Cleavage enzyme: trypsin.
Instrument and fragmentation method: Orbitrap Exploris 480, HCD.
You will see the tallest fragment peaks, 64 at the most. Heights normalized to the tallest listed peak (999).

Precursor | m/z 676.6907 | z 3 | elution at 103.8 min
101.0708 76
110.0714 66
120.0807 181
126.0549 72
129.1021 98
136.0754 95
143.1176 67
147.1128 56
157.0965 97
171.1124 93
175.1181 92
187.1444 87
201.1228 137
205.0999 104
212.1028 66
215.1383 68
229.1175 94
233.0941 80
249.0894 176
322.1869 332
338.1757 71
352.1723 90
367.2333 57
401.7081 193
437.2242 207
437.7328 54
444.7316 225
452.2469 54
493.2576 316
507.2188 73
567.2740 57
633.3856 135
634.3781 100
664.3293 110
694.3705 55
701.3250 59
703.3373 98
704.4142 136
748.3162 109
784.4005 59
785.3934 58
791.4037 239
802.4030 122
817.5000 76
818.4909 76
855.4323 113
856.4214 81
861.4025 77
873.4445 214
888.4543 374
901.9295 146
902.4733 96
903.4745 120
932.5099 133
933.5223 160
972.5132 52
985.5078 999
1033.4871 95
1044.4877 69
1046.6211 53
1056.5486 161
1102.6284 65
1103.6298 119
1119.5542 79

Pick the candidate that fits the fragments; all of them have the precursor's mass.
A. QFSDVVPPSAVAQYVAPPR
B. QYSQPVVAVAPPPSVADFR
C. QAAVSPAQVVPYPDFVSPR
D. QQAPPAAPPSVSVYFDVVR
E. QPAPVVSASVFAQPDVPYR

Best fit: B
The b and y ions that match come to 1 for A, 13 for B, 1 for C, 2 for D and 3 for E.

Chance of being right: 0.99
Marked peaks: 101.0708 -> a1; 120.0807 -> immonium F; 136.0754 -> immonium Y; 143.1176 -> internal-VA-CO; 171.1124 -> internal-VA; 175.1181 -> y1; 322.1869 -> y2; 367.2333 -> internal-PVVA; 444.7316 -> y8²⁺; 452.2469 -> internal-PPSVA; 493.2576 -> y9²⁺; 507.2188 -> b4; 567.2740 -> internal-PPSVAD; 703.3373 -> b6; 784.4005 -> b7-H2O; 791.4037 -> y7; 802.4030 -> b7; 855.4323 -> b8-H2O; 856.4214 -> b8-NH3; 873.4445 -> b8; 888.4543 -> y8; 972.5132 -> b9; 985.5078 -> y9; 1056.5486 -> y10